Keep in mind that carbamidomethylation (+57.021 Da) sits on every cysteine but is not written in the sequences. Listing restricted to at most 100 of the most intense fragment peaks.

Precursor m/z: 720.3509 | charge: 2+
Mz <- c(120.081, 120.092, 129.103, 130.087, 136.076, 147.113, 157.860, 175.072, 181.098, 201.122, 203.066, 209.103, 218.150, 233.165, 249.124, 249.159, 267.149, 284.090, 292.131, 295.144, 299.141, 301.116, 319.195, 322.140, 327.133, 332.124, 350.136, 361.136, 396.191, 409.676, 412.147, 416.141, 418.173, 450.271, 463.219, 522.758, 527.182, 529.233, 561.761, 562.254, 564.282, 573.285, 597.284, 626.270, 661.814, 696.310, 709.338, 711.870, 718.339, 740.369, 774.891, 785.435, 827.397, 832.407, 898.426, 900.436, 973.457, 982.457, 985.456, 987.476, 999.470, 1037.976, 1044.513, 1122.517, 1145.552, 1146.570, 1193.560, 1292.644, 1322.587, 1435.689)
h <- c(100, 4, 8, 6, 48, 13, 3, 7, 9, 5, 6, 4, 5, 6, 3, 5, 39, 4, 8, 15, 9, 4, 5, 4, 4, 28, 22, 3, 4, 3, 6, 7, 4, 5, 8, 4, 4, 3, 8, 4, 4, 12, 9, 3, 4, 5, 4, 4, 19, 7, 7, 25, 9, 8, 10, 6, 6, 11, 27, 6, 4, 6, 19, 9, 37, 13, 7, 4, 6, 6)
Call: FFTGSDPTHGFVK
Estimated confidence: confident, 99%
PTMs: none
Theoretical neutral mass: 1438.6881 Da
Bonds covered: 7 of 12
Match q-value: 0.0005
Protein match: endo-1,3(4)-beta-glucanase (AO090003000825, Q2UKF8)
Taxon: Aspergillus oryzae
Cleavage: one end was not made by the enzyme
Residues the ladder does not order: S5-D6, P7-H9, G10-V12
Annotation:
ion	m/z
y1	147.113
y4	450.271
y7	785.435
y9	987.476
y10	1044.513
y10++	522.758
y11	1145.552
y11++	573.285
y12	1292.644
b2	295.144
b3	396.191
y1-H2O	129.103
y1-NH3	130.087
y11-H2O++	564.282
a2	267.149
int TGSD	361.136
Imm-F	120.081

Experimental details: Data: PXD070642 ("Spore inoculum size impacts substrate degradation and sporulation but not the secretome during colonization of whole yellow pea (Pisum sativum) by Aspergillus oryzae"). Species listed for the study: Lathyrus oleraceus and Aspergillus oryzae RIB40. Sample conditions: material: aqueous extract of colonized pea; time: 7 days; medium: whole yellow pea (solid-state fermentation). The sample was digested using trypsin. Spectrometer: Orbitrap Exploris 480.